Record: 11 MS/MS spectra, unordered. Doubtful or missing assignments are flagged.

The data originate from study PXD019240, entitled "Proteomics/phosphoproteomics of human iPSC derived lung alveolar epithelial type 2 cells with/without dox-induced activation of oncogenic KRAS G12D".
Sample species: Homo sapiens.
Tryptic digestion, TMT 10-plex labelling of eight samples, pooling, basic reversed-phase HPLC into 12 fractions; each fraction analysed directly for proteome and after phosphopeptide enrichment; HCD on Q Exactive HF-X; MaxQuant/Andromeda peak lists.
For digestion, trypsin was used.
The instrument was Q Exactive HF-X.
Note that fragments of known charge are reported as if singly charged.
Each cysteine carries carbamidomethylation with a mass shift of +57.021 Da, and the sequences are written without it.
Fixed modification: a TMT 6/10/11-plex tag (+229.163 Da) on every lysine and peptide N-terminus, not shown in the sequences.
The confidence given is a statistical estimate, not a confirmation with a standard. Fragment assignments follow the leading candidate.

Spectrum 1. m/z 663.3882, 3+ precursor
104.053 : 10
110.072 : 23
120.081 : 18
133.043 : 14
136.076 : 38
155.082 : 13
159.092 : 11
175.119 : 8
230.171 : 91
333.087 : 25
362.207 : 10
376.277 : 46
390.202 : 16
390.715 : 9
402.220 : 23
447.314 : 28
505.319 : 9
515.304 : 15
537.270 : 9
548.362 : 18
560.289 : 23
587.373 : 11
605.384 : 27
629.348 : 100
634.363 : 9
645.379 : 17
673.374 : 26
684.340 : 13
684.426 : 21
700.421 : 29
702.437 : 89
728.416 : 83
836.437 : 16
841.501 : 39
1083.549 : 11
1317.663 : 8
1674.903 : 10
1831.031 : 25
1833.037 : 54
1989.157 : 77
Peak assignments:
376.277	y1 +K
505.319	y2 +E
634.363	y3 +E
390.202	b1 +C
537.270	b2 +F
684.340	b3 +F
587.373	y6-H2O(2+)
362.207	a1
120.081	Imm-F
133.043	Imm-C(cam)
230.171	whole tag
Candidate sequences:
- CFFLSKIEEK	fairly high, 90%
Mass error: +0.3 ppm
Protein: DNA-dependent protein kinase catalytic subunit (PRKDC, P78527)
Location: 3187-3196

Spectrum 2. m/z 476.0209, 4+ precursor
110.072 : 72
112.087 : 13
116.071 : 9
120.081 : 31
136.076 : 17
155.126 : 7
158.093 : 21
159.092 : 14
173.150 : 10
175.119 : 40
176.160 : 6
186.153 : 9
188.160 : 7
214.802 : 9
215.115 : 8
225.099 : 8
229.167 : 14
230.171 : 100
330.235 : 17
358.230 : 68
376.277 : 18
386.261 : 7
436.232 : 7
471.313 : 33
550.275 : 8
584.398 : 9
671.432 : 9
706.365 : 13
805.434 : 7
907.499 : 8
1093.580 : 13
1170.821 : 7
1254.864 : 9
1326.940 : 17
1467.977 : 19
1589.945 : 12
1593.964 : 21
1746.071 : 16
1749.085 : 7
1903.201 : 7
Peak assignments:
175.119	y1 +R
907.499	y5
1093.580	y6 +W
358.230	b1 +Q
471.313	b2 +I
584.398	b3 +I
671.432	b4 +S
158.093	y1-NH3
330.235	a1
225.099	int(SH)
110.072	Imm-H
112.087	Imm-R-NH3
159.092	Imm-W
230.171	whole tag
Candidate sequences:
- QIISHWKNCTR	high, 99%
Mass error: +2.0 ppm

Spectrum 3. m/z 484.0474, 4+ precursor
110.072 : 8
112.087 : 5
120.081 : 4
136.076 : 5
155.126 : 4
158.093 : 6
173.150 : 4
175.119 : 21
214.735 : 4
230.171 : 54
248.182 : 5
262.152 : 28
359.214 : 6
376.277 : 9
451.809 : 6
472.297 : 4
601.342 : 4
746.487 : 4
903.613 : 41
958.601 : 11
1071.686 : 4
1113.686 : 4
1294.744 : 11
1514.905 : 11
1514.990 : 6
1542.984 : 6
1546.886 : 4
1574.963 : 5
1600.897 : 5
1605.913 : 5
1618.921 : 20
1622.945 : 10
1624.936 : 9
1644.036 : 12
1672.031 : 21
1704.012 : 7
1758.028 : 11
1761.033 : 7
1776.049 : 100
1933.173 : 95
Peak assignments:
175.119	y1 +R
262.152	y2 +S
1574.963	y9
359.214	b1 +E
472.297	b2 +L
601.342	b3 +E
958.601	b4 +K
1071.686	b5 +L
1542.984	b7 +NK
1672.031	b8 +E
158.093	y1-NH3
1514.990	a7
1644.036	a8
1933.173	p
112.087	Imm-R-NH3
230.171	whole tag
Candidate sequences:
- ELEKLNKESR	high, 99%
Mass error: -0.4 ppm
Protein: DNA repair protein RAD50 (RAD50, Q92878)
Location: 328-337

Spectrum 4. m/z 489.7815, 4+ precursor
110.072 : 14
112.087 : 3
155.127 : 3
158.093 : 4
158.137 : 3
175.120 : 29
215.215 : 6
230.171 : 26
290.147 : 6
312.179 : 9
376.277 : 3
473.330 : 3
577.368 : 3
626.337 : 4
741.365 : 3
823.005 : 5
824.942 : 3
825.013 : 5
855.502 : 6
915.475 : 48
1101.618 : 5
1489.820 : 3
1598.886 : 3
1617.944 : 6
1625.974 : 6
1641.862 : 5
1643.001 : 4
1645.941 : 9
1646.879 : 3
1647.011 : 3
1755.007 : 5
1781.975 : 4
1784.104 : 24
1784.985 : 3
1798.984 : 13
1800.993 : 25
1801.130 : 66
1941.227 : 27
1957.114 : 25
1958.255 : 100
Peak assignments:
175.120	y1 +R
312.179	y2 +H
855.502	y5 +KGE
1101.618	b7
158.093	y1-NH3
110.072	Imm-H
112.087	Imm-R-NH3
230.171	whole tag
Candidate sequences:
- GGPGKMDKGEHR	fairly high, 90%
Mass error: -0.5 ppm
Protein: RNA-binding protein EWS (EWSR1, Q01844)
Location: 637-648

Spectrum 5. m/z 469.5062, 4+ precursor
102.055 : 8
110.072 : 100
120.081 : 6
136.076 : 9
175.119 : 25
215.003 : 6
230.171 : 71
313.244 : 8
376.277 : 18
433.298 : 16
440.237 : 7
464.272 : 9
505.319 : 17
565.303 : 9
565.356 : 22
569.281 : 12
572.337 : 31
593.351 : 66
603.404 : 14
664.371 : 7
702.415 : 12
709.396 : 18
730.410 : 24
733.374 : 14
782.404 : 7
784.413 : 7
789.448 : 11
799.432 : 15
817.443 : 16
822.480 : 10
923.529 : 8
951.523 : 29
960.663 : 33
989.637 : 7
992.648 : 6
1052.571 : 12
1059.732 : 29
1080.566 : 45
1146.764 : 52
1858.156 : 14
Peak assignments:
175.119	y1 +R
440.237	y3 +QH
569.281	y4 +E
572.337	b3 +RAD
709.396	b4 +H
822.480	b5 +L
951.523	b6 +E
1080.566	b7 +E
923.529	a6
1052.571	a7
102.055	Imm-E
110.072	Imm-H
230.171	whole tag
Candidate sequences:
- RADHLEELLEQHR	high, 99%
Mass error: -0.2 ppm
Protein: Centrosomal protein of 131 kDa (CEP131, Q9UPN4)
Location: 1064-1076

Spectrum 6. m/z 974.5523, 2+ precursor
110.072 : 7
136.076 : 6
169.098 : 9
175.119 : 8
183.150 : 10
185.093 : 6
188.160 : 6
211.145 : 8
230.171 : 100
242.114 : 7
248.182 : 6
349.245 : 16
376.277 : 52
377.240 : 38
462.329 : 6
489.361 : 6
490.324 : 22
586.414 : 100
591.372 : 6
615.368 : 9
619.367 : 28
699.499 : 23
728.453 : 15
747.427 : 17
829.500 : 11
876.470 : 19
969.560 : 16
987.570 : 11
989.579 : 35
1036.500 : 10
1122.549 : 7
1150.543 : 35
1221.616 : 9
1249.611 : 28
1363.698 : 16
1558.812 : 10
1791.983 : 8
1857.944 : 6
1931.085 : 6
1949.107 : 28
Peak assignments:
376.277	y1 +K
489.361	y2 +L
586.414	y3 +P
699.499	y4 +L
377.240	b1 +F
490.324	b2 +L
619.367	b3 +E
747.427	b4 +Q
876.470	b5 +E
1036.500	b6 +C
1150.543	b7 +N
1249.611	b8 +V
349.245	a1
462.329	a2
591.372	a3
1122.549	a7
1221.616	a8
183.150	int(LP-CO)
211.145	int(LP)
230.171	whole tag
Candidate sequences:
- FLEQECNVLPLK	high, 99%
Mass error: -0.2 ppm
Protein: Pulmonary surfactant-associated protein B (SFTPB, P07988)
Location: 95-106

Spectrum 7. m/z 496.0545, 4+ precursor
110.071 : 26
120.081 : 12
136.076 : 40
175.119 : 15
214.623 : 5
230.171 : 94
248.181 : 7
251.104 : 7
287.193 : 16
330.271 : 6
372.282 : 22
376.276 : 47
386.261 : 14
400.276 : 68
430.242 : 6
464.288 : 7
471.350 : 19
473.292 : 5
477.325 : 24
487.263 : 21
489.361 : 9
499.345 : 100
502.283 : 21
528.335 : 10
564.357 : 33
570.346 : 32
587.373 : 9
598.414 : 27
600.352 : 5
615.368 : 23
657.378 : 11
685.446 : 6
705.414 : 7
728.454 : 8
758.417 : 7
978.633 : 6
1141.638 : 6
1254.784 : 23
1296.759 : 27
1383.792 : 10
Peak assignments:
376.276	y1 +K
477.325	y2 +T
564.357	y3 +S
600.352	y6(2+) +KDY
1296.759	y7 +P
1383.792	y8 +S
287.193	b1 +G
400.276	b2 +L
499.345	b3 +V
598.414	b4 +V
685.446	b5 +S
1254.784	b8 +PKD
372.282	a2
471.350	a3
251.104	int(YS)
473.292	int(KD)
570.346	int(PKD)
657.378	int(SPKD)
136.076	Imm-Y
230.171	whole tag
Candidate sequences:
- GLVVSPKDYSTK	high, 99%
Mass error: +1.3 ppm
Protein: Thioredoxin-like protein 4A (TXNL4A, P83876)
Location: 128-139

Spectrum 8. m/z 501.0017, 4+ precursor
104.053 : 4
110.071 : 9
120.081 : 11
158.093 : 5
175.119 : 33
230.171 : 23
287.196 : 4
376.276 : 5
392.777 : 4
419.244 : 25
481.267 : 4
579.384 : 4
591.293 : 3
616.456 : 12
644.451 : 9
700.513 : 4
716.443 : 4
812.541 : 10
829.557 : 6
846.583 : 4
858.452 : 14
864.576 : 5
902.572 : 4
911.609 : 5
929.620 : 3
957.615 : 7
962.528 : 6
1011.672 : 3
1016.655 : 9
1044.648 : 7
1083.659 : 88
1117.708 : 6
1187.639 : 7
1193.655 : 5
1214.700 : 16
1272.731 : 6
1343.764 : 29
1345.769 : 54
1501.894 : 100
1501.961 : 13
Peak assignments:
175.119	y1 +R
579.384	b3 +VLH
716.443	b4 +H
481.267	b7(2+) +MGG
158.093	y1-NH3
104.053	Imm-M
110.071	Imm-H
230.171	whole tag
Candidate sequences:
- VLHHMGGM(+15.99)AGLQSMMR	low, 40%
- VLHHMGGMAGLQSM(+15.99)MR	very low, 25%
- VLHHMGGMAGLQSMM(+15.99)R	very low, 15%
Protein: Signal recognition particle subunit SRP54 (SRP54, P61011)
Location: 470-485

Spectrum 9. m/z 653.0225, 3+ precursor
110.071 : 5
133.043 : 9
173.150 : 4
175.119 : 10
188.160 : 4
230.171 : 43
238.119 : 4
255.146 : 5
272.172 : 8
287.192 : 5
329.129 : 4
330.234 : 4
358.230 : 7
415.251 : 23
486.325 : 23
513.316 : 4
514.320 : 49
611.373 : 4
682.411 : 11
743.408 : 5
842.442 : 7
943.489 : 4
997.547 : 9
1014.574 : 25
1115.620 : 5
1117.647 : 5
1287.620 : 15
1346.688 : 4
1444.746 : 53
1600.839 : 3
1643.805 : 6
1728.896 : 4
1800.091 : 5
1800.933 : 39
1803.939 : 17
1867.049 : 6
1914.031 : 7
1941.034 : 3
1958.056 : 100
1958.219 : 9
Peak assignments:
175.119	y1 +R
272.172	y2 +P
1014.574	y6
1115.620	y7 +T
1346.688	y9 +AC
287.192	b1 +G
358.230	b2 +A
415.251	b3 +G
514.320	b4 +V
611.373	b5 +P
682.411	b6 +A
842.442	b7 +C
943.489	b8 +T
255.146	y2-NH3
997.547	y6-NH3
330.234	a2
486.325	a4
329.129	int(PAC)
743.408	int(PCKQ)
133.043	Imm-C(cam)
230.171	whole tag
Candidate sequences:
- GAGVPACTPCKQPR	high, 99%
Mass error: +0.9 ppm
Protein: F-box/LRR-repeat protein 17 (FBXL17, Q9UF56)
Location: 201-214

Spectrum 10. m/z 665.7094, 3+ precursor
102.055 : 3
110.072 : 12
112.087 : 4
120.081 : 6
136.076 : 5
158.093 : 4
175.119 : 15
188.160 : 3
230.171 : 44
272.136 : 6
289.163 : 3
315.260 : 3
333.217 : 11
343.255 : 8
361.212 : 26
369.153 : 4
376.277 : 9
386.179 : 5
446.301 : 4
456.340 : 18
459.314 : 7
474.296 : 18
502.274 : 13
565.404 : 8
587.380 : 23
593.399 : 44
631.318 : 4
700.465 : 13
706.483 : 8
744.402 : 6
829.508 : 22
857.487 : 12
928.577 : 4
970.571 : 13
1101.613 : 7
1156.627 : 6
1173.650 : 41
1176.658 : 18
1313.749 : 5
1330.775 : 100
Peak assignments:
376.277	y1 +K
343.255	b1 +L
456.340	b2 +L
593.399	b3 +H
706.483	b4 +I
459.314	y2-CH4SO
315.260	a1
565.404	a3
110.072	Imm-H
120.081	Imm-F
136.076	Imm-Y
230.171	whole tag
Candidate sequences:
- LLHIVGYGDFQM(+15.99)K	fairly high, 90%
Mass error: -0.1 ppm
Protein: Pre-rRNA-processing protein TSR1 homolog (TSR1, Q2NL82)
Location: 288-300

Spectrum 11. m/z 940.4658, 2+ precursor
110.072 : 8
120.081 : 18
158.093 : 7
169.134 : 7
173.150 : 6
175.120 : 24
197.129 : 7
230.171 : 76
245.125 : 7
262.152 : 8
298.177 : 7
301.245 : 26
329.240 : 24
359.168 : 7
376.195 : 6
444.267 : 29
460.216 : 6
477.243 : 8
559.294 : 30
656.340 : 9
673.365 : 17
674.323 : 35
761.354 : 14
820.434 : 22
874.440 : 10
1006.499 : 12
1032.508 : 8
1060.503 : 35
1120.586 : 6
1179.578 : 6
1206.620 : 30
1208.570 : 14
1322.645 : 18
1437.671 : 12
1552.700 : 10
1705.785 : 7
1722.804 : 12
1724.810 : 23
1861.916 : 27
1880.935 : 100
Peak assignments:
175.120	y1 +R
262.152	y2 +S
376.195	y3 +N
477.243	y4 +T
673.365	y6 +PV
820.434	y7 +F
1006.499	y9 +GE
1206.620	y11 +SL
329.240	b1 +V
444.267	b2 +D
559.294	b3 +D
674.323	b4 +D
761.354	b5 +S
874.440	b6 +L
1060.503	b8 +GE
158.093	y1-NH3
245.125	y2-NH3
359.168	y3-NH3
460.216	y4-NH3
656.340	y6-NH3
301.245	a1
1032.508	a8
169.134	int(PV-CO)
197.129	int(PV)
298.177	int(PVT)
120.081	Imm-F
230.171	whole tag
Candidate sequences:
- VDDDSLGEFPVTNSR	high, 99%
Mass error: +0.4 ppm
Protein: Zinc finger protein ubi-d4 (DPF2, Q92785)
Location: 138-152